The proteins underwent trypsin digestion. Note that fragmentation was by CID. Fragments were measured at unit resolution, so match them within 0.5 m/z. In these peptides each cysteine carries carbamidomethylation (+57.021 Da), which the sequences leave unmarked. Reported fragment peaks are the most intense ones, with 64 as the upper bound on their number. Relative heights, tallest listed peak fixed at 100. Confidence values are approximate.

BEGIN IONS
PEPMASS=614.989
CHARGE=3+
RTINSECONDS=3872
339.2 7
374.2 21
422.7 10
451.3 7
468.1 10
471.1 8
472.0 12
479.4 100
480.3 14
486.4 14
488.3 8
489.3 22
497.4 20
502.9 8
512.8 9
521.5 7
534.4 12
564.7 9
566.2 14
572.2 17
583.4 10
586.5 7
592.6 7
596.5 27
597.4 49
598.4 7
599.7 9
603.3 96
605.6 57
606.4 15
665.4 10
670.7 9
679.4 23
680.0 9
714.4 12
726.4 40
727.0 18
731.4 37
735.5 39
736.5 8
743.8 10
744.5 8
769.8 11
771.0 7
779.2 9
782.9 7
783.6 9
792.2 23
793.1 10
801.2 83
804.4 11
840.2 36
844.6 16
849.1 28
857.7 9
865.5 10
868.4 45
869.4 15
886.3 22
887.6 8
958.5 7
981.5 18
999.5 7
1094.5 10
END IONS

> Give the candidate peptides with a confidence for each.
ELNEERDILNKDLNK, probability 0.98

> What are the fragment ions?
* 374.2 = y3
* 489.3 = y4
* 731.4 = y6
* 844.6 = y7
* 422.7 = y7 2+
* 479.4 = y8 2+
* 679.4 = y11 2+
* 743.8 = y12 2+
* 801.2 = y13 2+
* 857.7 = y14 2+
* 572.2 = y14 3+
* 486.4 = b4
* 886.3 = b7
* 999.5 = b8
* 735.5 = b12 2+
* 714.4 = y6-NH3
* 339.2 = b3-H2O
* 468.1 = b4-H2O
* 726.4 = b12-H2O 2+
* 782.9 = b13-H2O 2+
* 840.2 = b14-H2O 2+
* 792.2 = b13 2+ or y13-H2O 2+

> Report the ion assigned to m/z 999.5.
For m/z 999.5, the assignment is b8: the first 8 residues (ELNEERDI), charge 1+.

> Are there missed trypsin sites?
2, located after R6 and K11.

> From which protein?
Aminoacyltransferase FemA (femA, P0A0A5), residues 251 to 265; number of other genes with the same peptide: 3.